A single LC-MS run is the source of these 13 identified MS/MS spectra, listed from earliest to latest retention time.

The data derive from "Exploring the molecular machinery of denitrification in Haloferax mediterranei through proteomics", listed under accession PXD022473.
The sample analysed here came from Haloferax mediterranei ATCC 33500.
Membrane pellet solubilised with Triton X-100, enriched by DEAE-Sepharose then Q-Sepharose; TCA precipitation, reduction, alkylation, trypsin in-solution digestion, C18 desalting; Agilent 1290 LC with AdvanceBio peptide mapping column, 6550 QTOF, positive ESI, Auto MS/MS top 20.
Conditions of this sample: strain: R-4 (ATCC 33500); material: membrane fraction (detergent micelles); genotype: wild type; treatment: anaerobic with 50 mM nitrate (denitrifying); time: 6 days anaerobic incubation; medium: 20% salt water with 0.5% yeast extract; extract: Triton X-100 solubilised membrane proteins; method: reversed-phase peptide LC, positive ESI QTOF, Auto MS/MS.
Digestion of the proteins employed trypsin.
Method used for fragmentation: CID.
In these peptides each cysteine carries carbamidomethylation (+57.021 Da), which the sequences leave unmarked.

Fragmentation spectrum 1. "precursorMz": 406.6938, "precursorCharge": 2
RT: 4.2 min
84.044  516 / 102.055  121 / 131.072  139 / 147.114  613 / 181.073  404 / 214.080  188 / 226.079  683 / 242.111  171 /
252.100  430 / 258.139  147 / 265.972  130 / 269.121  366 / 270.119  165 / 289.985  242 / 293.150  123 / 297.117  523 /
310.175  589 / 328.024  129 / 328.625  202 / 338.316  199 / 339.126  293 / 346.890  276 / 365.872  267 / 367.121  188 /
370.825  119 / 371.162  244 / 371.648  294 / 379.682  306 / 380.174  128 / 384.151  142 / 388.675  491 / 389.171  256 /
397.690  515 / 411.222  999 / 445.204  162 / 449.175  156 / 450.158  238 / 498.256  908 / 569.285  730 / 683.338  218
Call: ENASTYK
Confidence: 99%
Next best: none
Calculated monoisotopic mass: 811.3712 Da | Protein match: Adhesin (znuA, I3R775) | Protein's organism: Haloferax mediterranei | Neutral mass: 811.373 Da
Assignments: {"y3": 411.222, "y4": 498.256, "y5": 569.285, "b2-H2O": 226.079, "y1": 147.114, "y2": 310.175, "b3-H2O": 297.117, "imm. E-H2O": 84.044, "precursor-H2O^2": 397.690, "y6": 683.338, "b4-H2O": 384.151, "y2-NH3": 293.150, "a1": 102.055}

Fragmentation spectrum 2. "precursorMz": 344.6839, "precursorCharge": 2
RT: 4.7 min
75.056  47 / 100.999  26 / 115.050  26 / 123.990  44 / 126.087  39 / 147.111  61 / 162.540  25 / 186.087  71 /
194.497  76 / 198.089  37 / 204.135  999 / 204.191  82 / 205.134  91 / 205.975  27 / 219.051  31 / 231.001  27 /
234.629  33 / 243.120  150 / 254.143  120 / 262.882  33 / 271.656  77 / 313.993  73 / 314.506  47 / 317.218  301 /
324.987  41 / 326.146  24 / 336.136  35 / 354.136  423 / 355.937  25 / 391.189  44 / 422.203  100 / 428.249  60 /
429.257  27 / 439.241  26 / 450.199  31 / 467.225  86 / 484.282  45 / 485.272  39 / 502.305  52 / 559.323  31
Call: EGGQLGK
Confidence: 98%
Next best: none
Calculated monoisotopic mass: 687.3552 Da | Protein match: Large ribosomal subunit protein uL30 (rpl30P, I3R7N8) | Protein's organism: Haloferax mediterranei | Neutral mass: 687.353 Da
Assignments: {"y2": 204.135, "b4-H2O": 354.136, "y3": 317.218, "b5-H2O": 467.225, "y6-NH3^2": 271.656, "GQ internal": 186.087, "y1": 147.111, "y4-NH3": 428.249, "y5": 502.305, "y5-NH3": 485.272, "y6": 559.323, "GG internal": 115.050}

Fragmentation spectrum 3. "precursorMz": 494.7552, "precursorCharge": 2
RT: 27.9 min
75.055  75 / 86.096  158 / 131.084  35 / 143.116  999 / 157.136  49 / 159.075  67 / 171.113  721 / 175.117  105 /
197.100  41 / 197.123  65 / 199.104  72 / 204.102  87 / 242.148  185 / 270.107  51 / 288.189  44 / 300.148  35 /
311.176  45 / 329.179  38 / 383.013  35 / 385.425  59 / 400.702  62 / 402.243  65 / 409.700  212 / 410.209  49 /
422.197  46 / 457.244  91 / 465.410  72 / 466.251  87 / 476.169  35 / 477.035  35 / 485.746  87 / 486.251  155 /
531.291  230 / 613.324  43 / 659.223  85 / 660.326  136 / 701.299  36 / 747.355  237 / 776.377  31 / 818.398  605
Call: GLASEENLR
Confidence: 99%
Next best: none
Calculated monoisotopic mass: 987.4985 Da | Protein match: Thioredoxin (trxA, I3R404) | Protein's organism: Haloferax mediterranei | Neutral mass: 987.496 Da
Assignments: {"a2": 143.116, "b2": 171.113, "y7": 818.398, "y6": 747.355, "y4": 531.291, "y7^2": 409.700, "b3": 242.148, "imm. L/I": 86.096, "y5": 660.326, "y1": 175.117, "y8-H2O^2": 457.244, "precursor-H2O^2": 485.746, "y8^2": 466.251, "AS internal": 159.075, "y3": 402.243, "y7-H2O^2": 400.702, "b4": 329.179, "b7": 701.299}

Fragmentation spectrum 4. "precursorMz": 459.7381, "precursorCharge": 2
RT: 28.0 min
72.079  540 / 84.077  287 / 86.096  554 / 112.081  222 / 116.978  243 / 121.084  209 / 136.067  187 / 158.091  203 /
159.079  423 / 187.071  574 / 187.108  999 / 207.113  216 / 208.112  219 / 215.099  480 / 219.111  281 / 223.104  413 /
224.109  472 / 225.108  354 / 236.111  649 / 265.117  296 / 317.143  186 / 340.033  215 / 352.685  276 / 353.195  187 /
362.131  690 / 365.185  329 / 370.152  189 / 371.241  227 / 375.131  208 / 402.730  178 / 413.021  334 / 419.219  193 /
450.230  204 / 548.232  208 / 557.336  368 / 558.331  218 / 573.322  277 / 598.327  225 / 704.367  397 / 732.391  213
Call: DVM(+15.99)VSPVR
Confidence: 85%
Next best: none
Calculated monoisotopic mass: 917.4641 Da | Neutral mass: 917.462 Da
Assignments: {"a2": 187.108, "b3": 362.131, "imm. V": 72.079, "b2": 215.099, "y6": 704.367, "y5": 557.336, "y6^2": 352.685, "y3": 371.241, "b5": 548.232, "y1-NH3": 158.091}

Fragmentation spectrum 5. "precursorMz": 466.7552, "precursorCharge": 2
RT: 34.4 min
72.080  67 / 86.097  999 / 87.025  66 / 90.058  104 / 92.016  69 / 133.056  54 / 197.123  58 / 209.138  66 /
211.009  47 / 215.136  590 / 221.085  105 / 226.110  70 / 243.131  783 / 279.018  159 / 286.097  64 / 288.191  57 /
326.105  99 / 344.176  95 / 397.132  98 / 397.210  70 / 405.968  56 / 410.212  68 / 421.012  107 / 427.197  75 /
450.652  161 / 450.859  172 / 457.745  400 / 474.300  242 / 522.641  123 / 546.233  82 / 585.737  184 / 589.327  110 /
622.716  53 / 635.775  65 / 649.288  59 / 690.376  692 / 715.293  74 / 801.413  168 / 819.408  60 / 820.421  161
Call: IETDSVLR
Confidence: 99%
Next best: none
Calculated monoisotopic mass: 931.4975 Da | Protein match: ABC transporter ATP-binding protein (ccmA, I3R8X5) | Protein's organism: Haloferax mediterranei | Neutral mass: 931.496 Da
Assignments: {"imm. L/I": 86.097, "b2": 243.131, "y6": 690.376, "a2": 215.136, "precursor-H2O^2": 457.745, "y4": 474.300, "y7-H2O": 801.413, "y5": 589.327, "b3": 344.176, "b5": 546.233, "y7^2": 410.212, "imm. V": 72.080, "y7": 819.408}

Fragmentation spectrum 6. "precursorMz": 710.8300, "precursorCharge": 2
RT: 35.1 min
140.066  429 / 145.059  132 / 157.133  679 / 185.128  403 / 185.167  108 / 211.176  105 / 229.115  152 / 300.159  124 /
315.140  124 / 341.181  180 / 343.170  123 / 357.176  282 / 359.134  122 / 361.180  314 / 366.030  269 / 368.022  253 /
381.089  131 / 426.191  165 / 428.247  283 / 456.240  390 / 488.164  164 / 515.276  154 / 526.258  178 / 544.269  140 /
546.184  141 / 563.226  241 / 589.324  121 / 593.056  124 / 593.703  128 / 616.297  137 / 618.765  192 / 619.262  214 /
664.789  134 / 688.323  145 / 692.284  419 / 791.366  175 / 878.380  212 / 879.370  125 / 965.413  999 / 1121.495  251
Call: ALDGVSSVESDGER
Confidence: 99%
Next best: none
Calculated monoisotopic mass: 1419.6478 Da | Protein match: ABC transporter ATP-binding protein (ccmA, I3R8X5) | Protein's organism: Haloferax mediterranei | Neutral mass: 1419.645 Da
Assignments: {"y9": 965.413, "a2": 157.133, "y6": 692.284, "b2": 185.128, "b5": 456.240, "y3": 361.180, "a5": 428.247, "b4": 357.176, "y11": 1121.495, "y12^2 M+1": 619.262, "y8": 878.380, "y12^2": 618.765, "b3": 300.159, "y3-H2O": 343.170}

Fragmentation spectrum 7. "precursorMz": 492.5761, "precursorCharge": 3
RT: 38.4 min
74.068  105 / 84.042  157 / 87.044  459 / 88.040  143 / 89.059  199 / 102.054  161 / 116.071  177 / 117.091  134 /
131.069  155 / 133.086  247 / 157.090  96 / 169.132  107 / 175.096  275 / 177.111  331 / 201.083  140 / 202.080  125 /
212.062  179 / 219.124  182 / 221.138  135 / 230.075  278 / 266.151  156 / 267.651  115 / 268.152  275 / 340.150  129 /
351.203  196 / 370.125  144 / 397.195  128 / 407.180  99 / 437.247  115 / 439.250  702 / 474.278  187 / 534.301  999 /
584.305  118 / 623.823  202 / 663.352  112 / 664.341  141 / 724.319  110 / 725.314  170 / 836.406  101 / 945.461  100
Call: DNPVSQTAEPVYR
Confidence: 90%
Next best: none
Calculated monoisotopic mass: 1474.7052 Da | Protein match: NADH dehydrogenase, subunit CD (Ubiquinone) (nuoCD, I3R386) | Protein's organism: Haloferax mediterranei | Neutral mass: 1474.706 Da
Assignments: {"y4": 534.301, "b2": 230.075, "y11^2": 623.823, "y3^2": 219.124, "b2-H2O": 212.062, "b7-NH3": 725.314, "imm. E": 102.054, "a1": 88.040, "a2": 202.080, "PVSQTA internal": 584.305, "y4^2": 267.651, "y3": 437.247, "y5": 663.352, "b7-H2O": 724.319, "y8-H2O": 945.461}

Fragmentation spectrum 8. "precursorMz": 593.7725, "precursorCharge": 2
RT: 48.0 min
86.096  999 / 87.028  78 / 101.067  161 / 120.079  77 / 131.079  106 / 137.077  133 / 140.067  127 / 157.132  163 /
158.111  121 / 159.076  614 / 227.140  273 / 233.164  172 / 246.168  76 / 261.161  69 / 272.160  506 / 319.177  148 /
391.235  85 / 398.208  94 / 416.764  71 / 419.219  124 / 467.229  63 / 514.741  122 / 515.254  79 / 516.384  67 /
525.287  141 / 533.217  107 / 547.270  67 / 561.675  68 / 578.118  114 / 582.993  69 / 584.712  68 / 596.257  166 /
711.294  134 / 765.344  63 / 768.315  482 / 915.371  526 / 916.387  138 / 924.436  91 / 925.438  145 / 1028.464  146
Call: SALFGDEEYR
Confidence: 99%
Next best: none
Calculated monoisotopic mass: 1185.5302 Da | Protein match: A-type ATP synthase subunit C (atpC, I3R1C9) | Protein's organism: Haloferax mediterranei | Neutral mass: 1185.530 Da
Assignments: {"imm. L/I": 86.096, "b2": 159.076, "y7": 915.371, "b3": 272.160, "y6": 768.315, "LF-CO internal": 233.164, "y4": 596.257, "y8": 1028.464, "y5": 711.294, "y8^2": 514.741, "a2": 131.079, "imm. F": 120.079, "LF internal": 261.161, "y3": 467.229}

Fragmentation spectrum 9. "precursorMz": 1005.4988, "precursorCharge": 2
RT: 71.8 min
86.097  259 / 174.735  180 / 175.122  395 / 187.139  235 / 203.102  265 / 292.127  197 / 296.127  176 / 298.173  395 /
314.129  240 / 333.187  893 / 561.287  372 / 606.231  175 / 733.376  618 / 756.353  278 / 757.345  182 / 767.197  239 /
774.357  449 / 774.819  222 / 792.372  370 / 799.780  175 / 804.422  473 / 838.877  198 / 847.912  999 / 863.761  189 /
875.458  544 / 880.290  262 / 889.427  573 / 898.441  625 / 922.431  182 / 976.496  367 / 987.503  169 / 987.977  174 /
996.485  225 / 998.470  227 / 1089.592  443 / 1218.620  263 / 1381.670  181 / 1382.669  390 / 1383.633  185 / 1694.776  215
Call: LTTPDTYELTAATAVESAR
Confidence: 99%
Next best: none
Calculated monoisotopic mass: 2008.9953 Da | Protein match: Saccharopine dehydrogenase (HFX_6053, I3RAC0) | Protein's organism: Haloferax mediterranei | Neutral mass: 2008.983 Da
Assignments: {"y16^2": 847.912, "y3": 333.187, "y17^2": 898.441, "y7": 733.376, "y17-H2O^2": 889.427, "y9": 875.458, "y8": 804.422, "b7-H2O": 774.357, "y11": 1089.592, "y1": 175.122, "b3-H2O": 298.173, "b7": 792.372, "y10": 976.496, "TT internal": 203.102, "y12": 1218.620, "imm. L/I": 86.097, "precursor-H2O^2": 996.485, "y13": 1381.670}

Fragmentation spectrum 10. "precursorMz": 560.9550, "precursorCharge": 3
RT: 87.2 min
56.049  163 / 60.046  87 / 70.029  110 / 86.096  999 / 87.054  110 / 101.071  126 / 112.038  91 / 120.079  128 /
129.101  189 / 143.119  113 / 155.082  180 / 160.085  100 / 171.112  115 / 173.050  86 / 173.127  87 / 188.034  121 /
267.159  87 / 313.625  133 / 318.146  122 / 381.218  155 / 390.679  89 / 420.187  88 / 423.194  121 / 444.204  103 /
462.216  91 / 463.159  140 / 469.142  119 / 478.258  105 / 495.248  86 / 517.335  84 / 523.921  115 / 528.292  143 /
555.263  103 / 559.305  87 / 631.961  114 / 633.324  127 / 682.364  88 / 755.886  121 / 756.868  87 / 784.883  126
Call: IGM(+15.99)VFQSFNLFPHK
Confidence: 90%
Next best: none
Calculated monoisotopic mass: 1679.8494 Da | Protein match: ABC-type glutamine/glutamate/polar amino acids transport system, ATP-binding protein (glnQ, I3R7B4) | Protein's organism: Haloferax mediterranei | Neutral mass: 1679.843 Da
Assignments: {"imm. L/I": 86.096, "y1-H2O": 129.101, "y3": 381.218, "y4": 528.292, "imm. F": 120.079, "imm. Q": 101.071, "b3": 318.146, "y12^2": 755.886, "b2": 171.112, "a2": 143.119, "imm. N": 87.054, "y11^2": 682.364}

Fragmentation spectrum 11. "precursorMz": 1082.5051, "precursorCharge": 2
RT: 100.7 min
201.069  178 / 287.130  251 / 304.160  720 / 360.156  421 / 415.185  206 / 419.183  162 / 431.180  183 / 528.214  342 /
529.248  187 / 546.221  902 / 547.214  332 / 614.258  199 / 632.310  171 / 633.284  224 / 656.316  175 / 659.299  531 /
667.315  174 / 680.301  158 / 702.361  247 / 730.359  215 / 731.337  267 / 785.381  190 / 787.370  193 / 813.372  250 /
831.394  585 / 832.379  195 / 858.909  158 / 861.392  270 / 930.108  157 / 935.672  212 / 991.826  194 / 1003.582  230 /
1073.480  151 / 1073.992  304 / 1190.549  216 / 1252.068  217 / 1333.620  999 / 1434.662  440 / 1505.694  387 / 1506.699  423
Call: MDIADIATPDFIEVDVDER
Confidence: 99%
Next best: none
Calculated monoisotopic mass: 2163.0042 Da | Protein match: CBS domain-containing protein (cbs, I3R769) | Protein's organism: Haloferax mediterranei | Neutral mass: 2162.996 Da
Assignments: {"y11": 1333.620, "b5": 546.221, "y2": 304.160, "b8": 831.394, "b6": 659.299, "y12": 1434.662, "y13 M+1": 1506.699, "b3": 360.156, "y13": 1505.694, "b5-H2O": 528.214, "precursor-NH3^2": 1073.992, "y7": 861.392, "y2-NH3": 287.130, "b8-H2O": 813.372, "y5": 633.284, "b11": 1190.549, "y11^2": 667.315, "y3": 419.183, "y15-NH3^2": 858.909}

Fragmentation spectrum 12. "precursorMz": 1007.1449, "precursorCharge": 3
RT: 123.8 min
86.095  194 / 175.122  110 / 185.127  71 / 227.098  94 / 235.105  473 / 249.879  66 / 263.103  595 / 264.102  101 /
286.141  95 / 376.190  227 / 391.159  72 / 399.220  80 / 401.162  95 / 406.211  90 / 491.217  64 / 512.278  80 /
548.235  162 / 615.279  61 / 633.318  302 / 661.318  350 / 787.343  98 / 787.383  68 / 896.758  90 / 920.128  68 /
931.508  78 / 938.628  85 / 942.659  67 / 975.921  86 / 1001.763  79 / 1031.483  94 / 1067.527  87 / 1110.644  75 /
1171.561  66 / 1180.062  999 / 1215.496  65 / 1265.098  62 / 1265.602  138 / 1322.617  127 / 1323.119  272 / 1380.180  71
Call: DFLDGLPEALEEYHDMITSNEILQAR
Confidence: 90%
Next best: none
Calculated monoisotopic mass: 3018.4281 Da | Protein match: NADH dehydrogenase, subunit CD (Ubiquinone) (nuoCD, I3R386) | Protein's organism: Haloferax mediterranei | Neutral mass: 3018.413 Da
Assignments: {"y20^2": 1180.062, "b2": 263.103, "a2": 235.105, "b6": 661.318, "y23^2 M+1": 1323.119, "b3": 376.190, "imm. L/I": 86.095, "b5": 548.235, "y22^2 M+1": 1265.602, "y23^2": 1322.617, "y1": 175.122, "LDG internal": 286.141, "y17^2": 1031.483, "LDGL internal": 399.220, "AL internal": 185.127, "y20-NH3^2": 1171.561, "b4": 491.217, "y22^2": 1265.098}

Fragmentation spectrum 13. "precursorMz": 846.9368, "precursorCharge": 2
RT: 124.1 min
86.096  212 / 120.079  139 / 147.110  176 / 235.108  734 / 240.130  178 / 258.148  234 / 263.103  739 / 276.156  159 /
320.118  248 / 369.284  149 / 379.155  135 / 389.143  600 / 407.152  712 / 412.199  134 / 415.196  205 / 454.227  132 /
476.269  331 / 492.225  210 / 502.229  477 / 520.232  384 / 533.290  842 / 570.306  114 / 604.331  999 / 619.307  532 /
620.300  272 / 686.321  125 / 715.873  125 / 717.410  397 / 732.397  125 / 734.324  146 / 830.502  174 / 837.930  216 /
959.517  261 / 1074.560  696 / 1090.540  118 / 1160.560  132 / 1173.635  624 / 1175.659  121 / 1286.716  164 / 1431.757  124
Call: DFGSLVDELLAGSIEK
Confidence: 99%
Next best: none
Calculated monoisotopic mass: 1691.8618 Da | Protein match: ABC-type dipeptide/oligopeptide/nickel transport system, substrate binding protein (dppA, I3R7C1) | Protein's organism: Haloferax mediterranei | Neutral mass: 1691.859 Da
Assignments: {"y6": 604.331, "y5": 533.290, "b2": 263.103, "a2": 235.108, "b4": 407.152, "y10": 1074.560, "y11": 1173.635, "b4-H2O": 389.143, "b6": 619.307, "b5-H2O": 502.229, "y7": 717.410, "b5": 520.232, "y4": 476.269, "y9": 959.517, "b3": 320.118, "y2-H2O": 258.148, "precursor-H2O^2": 837.930, "imm. L/I": 86.096, "y1": 147.110, "y8": 830.502, "y12": 1286.716, "y2": 276.156, "b7": 734.324, "imm. F": 120.079, "b11": 1160.560, "y14^2": 715.873}